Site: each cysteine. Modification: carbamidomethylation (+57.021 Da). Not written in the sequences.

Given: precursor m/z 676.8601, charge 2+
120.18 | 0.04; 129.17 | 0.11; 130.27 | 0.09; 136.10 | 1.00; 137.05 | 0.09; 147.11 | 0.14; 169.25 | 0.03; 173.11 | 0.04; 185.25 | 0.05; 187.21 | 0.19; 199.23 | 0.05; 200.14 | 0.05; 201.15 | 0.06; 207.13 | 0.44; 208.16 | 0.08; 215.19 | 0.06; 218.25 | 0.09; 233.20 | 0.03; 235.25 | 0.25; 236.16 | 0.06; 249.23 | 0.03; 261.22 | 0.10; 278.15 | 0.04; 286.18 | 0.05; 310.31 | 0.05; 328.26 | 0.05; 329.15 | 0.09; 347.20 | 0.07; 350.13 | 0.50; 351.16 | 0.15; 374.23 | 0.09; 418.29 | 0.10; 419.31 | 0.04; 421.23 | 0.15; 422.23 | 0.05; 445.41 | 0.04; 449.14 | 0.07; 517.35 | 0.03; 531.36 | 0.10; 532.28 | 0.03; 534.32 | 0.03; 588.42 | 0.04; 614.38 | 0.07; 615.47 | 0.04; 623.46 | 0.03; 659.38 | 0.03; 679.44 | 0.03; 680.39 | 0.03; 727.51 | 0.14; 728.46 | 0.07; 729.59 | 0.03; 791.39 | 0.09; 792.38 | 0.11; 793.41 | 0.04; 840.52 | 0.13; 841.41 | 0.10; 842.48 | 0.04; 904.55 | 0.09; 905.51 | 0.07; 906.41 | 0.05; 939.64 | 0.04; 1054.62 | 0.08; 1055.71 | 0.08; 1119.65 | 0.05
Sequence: YADVILM[+15.9949]LAEAK - very high
Mods: oxidation on M7
Elemental formula: C61H101N13O19S
Monoisotopic mass: 1351.7057 Da
Error: -0.1 ppm
Share of listed intensity explained: 41%
Bond coverage: 9 of 11
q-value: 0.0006
Precursor neutral mass: 1351.706 Da
Residues whose order the peaks leave open: Y1-A2, L6-M7
Fragment ions: 147.11 = y1, 218.25 = y2, 347.20 = y3, 418.29 = y4, 531.36 = y5, 791.39 = y7, 904.55 = y8, 235.25 = b2, 350.13 = b3, 449.14 = b4, 129.17 = y1-H2O, 201.15 = y2-NH3, 329.15 = y3-H2O, 207.13 = a2, 421.23 = a4, 534.32 = a5, 351.16 = b3 isotope, 419.31 = y4 isotope, 532.28 = y5 isotope

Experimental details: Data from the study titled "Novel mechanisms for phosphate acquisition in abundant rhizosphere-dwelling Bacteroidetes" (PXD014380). The sample was obtained from Flavobacterium sp. 316. Conditions of this sample: strain: DSM2064 (UW101); treatment: phosphate deplete; dose: 50 µM KH2PO4; medium: Minimal A medium with glucose. The digest was prepared with trypsin. Spectra were acquired on Orbitrap Fusion ETD. MS2 resolution: low (0.5 m/z tolerance).